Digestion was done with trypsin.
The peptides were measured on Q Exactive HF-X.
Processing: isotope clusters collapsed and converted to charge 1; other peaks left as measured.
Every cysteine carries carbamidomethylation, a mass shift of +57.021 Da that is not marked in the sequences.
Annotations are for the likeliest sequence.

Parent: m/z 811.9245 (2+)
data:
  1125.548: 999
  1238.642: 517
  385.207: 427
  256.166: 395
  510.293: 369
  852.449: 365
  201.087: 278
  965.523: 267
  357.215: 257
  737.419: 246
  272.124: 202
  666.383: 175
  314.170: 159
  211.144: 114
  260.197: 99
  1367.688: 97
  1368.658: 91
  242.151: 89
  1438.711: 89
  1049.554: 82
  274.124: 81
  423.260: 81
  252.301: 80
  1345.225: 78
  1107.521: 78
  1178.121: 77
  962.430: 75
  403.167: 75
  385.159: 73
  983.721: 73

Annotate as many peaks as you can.
201.09 → int. AE
256.17 → b3
260.20 → y2
272.12 → int. AAE
274.12 → int. IC
314.17 → int. AEI
357.22 → a4
385.21 → b4
403.17 → int. EIC
423.26 → y3
510.29 → y4
666.38 → y6
737.42 → y7
852.45 → y8
965.52 → y9
1125.55 → y10
1238.64 → y11
1367.69 → y12
1438.71 → y13

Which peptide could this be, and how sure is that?
- LAAEICLDAGVSYLK (very strong)